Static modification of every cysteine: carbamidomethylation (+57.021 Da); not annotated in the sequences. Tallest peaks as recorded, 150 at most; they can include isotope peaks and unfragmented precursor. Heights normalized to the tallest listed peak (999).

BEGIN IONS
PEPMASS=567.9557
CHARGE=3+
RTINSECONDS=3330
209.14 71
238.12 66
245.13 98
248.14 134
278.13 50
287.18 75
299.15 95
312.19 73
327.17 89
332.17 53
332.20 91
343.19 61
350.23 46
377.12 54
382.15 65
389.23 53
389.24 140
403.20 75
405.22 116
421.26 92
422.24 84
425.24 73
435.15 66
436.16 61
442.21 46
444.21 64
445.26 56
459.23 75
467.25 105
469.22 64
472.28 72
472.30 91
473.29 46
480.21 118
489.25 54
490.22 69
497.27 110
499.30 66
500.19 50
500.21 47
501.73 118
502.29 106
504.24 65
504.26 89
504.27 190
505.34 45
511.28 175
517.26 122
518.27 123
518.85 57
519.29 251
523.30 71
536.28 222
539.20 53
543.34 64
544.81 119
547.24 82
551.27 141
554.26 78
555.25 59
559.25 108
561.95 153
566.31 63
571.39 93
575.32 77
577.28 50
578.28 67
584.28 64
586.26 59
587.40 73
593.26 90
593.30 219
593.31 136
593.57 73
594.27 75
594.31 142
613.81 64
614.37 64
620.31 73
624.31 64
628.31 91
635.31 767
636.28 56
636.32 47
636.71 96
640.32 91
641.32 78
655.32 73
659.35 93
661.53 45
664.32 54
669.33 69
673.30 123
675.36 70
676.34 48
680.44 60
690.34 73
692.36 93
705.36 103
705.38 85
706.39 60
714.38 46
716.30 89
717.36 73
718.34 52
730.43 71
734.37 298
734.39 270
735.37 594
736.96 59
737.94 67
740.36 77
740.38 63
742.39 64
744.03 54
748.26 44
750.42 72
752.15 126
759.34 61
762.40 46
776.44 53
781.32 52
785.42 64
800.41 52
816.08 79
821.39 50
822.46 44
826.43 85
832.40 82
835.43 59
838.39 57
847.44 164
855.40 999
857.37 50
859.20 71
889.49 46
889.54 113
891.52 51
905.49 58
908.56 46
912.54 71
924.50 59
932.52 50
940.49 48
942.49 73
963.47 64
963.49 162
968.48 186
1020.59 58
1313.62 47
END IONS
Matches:
  HVLADGFDLVMDIEK 99%
Chemical formula: C76H120N18O24S
Precursor mass error: +0.5 ppm
Bond coverage: 9 of 14
Precursor neutral mass: 1700.845 Da
Residues the ladder does not order: H1-A4, I13-K15
Ion assignments: 209.14 a2, 332.20 b3-H2O, 389.24 y3, 421.26 b4, 504.26 y4, 518.27 b5-H2O, 536.28 b5, 561.95 parent-H2O+++, 593.30 b6, 635.31 y5, 717.36 y6-NH3, 734.37 y6, 740.38 b7, 847.44 y7, 855.40 b8, 940.49 a9, 968.48 b9, 1313.62 b12

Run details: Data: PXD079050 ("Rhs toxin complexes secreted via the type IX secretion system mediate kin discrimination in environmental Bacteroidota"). Sampled organism(s): Chryseobacterium nematophagum. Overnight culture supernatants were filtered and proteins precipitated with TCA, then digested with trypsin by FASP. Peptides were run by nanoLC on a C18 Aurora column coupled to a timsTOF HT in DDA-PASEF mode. Recorded for this sample: material: culture supernatant (secreted proteins); time: overnight culture; extract: TCA precipitation. Proteins were digested with trypsin. Instrument: timsTOF HT.